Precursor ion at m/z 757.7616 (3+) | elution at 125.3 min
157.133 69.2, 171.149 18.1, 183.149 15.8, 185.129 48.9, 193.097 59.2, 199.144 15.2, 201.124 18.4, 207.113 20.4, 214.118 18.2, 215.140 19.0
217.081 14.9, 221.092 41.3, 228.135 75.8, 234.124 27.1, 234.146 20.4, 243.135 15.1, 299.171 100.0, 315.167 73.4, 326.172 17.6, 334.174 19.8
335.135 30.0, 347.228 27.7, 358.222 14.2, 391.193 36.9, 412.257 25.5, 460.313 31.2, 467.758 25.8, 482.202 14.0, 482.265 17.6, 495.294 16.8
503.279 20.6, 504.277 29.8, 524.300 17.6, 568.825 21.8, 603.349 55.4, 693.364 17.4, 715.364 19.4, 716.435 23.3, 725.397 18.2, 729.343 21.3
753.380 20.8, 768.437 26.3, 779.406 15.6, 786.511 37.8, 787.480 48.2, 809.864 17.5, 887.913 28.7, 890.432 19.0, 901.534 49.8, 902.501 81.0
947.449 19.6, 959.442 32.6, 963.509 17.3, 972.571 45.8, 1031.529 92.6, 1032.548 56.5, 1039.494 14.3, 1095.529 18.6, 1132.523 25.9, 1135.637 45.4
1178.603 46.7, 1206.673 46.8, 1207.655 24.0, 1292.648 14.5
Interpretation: [+57.0215]-IGAIGGKNPSIAYADGGLVILSK
Conf.: 70%
Observed mass: 2270.263 Da
Identified fragments: 234.146 y2; 347.228 y3; 460.313 y4; 786.511 y8; 901.534 y9; 972.571 y10; 1135.637 y11; 1206.673 y12; 228.135 b2; 299.171 b3; 412.257 b4; 768.437 b8; 568.825 b12++; 467.758 b10-H2O++; 524.300 b11-H2O++

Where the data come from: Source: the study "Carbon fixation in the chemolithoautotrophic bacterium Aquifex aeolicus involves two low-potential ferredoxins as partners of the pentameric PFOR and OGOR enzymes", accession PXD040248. The sample originates from Aquifex aeolicus. Proteins were proteolysed with trypsin. MS/MS on Q Exactive, fragmentation by HCD.